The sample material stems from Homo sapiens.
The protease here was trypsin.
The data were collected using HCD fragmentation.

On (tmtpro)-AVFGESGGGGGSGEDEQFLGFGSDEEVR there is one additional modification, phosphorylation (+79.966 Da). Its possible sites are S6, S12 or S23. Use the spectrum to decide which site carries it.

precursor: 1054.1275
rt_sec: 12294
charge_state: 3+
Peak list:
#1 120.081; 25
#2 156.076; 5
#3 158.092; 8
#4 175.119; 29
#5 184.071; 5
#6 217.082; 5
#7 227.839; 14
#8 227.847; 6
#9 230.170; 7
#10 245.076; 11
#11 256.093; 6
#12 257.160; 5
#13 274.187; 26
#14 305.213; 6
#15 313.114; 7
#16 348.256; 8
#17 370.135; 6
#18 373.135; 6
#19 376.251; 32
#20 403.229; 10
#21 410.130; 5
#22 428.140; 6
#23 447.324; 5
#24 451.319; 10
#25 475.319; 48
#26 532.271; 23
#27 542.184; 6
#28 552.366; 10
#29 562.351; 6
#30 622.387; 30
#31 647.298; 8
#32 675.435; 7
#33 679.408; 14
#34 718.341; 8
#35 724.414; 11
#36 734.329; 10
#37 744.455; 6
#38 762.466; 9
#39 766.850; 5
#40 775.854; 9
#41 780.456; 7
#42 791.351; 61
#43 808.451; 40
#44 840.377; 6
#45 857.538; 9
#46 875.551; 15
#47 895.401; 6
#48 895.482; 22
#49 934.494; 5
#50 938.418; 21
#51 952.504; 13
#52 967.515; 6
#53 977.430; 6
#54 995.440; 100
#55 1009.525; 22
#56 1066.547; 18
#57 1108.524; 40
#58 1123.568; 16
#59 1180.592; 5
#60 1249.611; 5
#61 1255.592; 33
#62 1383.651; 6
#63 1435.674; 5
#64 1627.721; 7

b6 at 895.482, b8 at 1009.525 and b9 at 1066.547 will fit S12 but will not fit S6. y7 at 791.351, y9 at 995.440 and y10 at 1108.524 can be matched with the modification on S12, but not with it on S23. site: S12 | peptide: (tmtpro)-AVFGESGGGGGS(ph)GEDEQFLGFGSDEEVR.

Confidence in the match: 99%
Assigned peaks: 120.081 [imm(F)]; 158.092 [y1-NH3]; 175.119 [y1]; 217.082 [internal ES]; 245.076 [internal ED]; 257.160 [y2-NH3]; 274.187 [y2]; 305.213 [cleaved tag]; 348.256 [a1]; 373.135 [internal DEQ]; 376.251 [b1]; 403.229 [y3]; 447.324 [a2]; 475.319 [b2]; 532.271 [y4]; 622.387 [b3]; 647.298 [y5]; 679.408 [b4]; 734.329 [y6]; 780.456 [a5]; 791.351 [y7]; 808.451 [b5]; 895.482 [b6]; 934.494 [b7-H2O]; 938.418 [y8]; 952.504 [b7]; 977.430 [y9-H2O]; 995.440 [y9]; 1009.525 [b8]; 1066.547 [b9]; 1108.524 [y10]; 1123.568 [b10]; 1180.592 [b11]; 1249.611 [b12-H3PO4]; 1255.592 [y11]; 1383.651 [y12]; 1435.674 [b14-H3PO4]; 1627.721 [y14]